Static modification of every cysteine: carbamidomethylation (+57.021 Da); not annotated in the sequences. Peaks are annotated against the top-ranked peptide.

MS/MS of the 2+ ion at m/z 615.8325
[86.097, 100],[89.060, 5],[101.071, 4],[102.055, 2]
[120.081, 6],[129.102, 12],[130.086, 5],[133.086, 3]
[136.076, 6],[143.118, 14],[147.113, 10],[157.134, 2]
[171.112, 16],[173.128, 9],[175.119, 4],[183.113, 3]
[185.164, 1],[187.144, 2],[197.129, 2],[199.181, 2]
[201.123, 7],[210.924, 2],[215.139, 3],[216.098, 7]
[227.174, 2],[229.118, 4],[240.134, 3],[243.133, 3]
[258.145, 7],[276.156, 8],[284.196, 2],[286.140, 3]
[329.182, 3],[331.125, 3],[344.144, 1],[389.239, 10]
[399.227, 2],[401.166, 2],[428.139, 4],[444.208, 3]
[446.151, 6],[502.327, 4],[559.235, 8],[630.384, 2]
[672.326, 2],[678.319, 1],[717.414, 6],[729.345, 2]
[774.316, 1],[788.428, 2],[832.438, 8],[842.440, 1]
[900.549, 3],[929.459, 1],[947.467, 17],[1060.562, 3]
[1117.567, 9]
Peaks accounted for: {"86.10": "immonium L/I", "101.07": "immonium Q", "102.06": "immonium E", "129.10": "y1-H2O", "130.09": "y1-NH3", "143.12": "a2", "147.11": "y1", "171.11": "b2", "199.18": "int(II-CO)", "201.12": "int(LD-CO)", "215.14": "int(IE-CO)", "216.10": "int(SQ)", "227.17": "int(II)", "229.12": "int(LD)", "243.13": "int(IE)", "258.15": "y2-H2O", "276.16": "y2", "284.20": "b3", "286.14": "int(GLD)", "329.18": "int(SQI)", "331.13": "int(DSQ)", "344.14": "int(LDD)", "389.24": "y3", "399.23": "b4", "401.17": "int(GLDD)", "444.21": "int(DSQI)", "446.15": "int(DDSQ)", "502.33": "y4", "630.38": "y5", "717.41": "y6", "729.35": "b7", "832.44": "y7", "842.44": "b8", "929.46": "y8-H2O", "947.47": "y8", "1060.56": "y9", "1117.57": "y10"}
Candidate peptides: {"LGLDDSQIIEK": "99%"}
Modified residues: none
Chemical formula: C53H91N13O20
Calculated mass: 1229.6503 Da
Error: +0.1 ppm
Backbone bonds with an ion: 10 of 10

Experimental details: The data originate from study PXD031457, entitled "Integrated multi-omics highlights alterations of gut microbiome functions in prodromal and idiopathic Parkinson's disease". Multi-omics study (metagenomics, metatranscriptomics, metabolomics and metaproteomics) of fecal microbiomes from people with Parkinson's disease, people with idiopathic REM sleep behaviour disorder (a prodrome of Parkinson's disease) and healthy controls. These runs are label-free metaproteomics of stool samples, aimed at functional differences of the gut microbiome between the groups. Experimental condition: organism: human gut metagenome; material: feces. The protease used was trypsin. The instrument was Q Exactive HF.